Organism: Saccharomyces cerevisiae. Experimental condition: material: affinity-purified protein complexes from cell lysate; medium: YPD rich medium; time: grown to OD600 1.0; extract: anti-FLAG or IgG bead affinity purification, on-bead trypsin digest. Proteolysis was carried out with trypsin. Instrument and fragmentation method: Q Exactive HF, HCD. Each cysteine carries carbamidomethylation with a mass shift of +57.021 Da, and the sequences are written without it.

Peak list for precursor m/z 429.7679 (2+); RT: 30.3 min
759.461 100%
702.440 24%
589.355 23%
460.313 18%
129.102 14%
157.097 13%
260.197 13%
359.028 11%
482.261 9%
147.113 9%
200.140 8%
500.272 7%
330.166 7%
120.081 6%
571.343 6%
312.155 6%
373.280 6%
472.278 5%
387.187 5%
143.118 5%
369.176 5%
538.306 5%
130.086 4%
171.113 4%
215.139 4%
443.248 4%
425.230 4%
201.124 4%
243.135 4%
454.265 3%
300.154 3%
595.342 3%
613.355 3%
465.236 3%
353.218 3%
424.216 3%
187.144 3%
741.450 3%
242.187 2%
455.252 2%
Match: VGLESLLK (0.99)
Mods: none | Theoretical neutral mass: 857.5222 Da | Error: -1.1 ppm | Explained intensity: 77% | Bond coverage: 7 of 7 | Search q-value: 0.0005 | Protein match: Histidine biosynthesis trifunctional protein (HIS4, P00815) | Protein positions: 246-253
What each peak is:
* 759.46 = y7
* 702.44 = y6
* 589.36 = y5
* 460.31 = y4
* 129.10 = a2
* 157.10 = b2
* 260.20 = y2
* 147.11 = y1
* 330.17 = int LES
* 571.34 = y5-H2O
* 312.16 = int LES-H2O
* 373.28 = y3
* 387.19 = int GLES
* 143.12 = int GL-CO
* 130.09 = y1-NH3
* 171.11 = int GL
* 215.14 = int LE-CO
* 443.25 = int LESL
* 201.12 = int SL
* 243.14 = int LE
* 300.15 = int GLE
* 741.45 = y7-H2O
* 242.19 = a3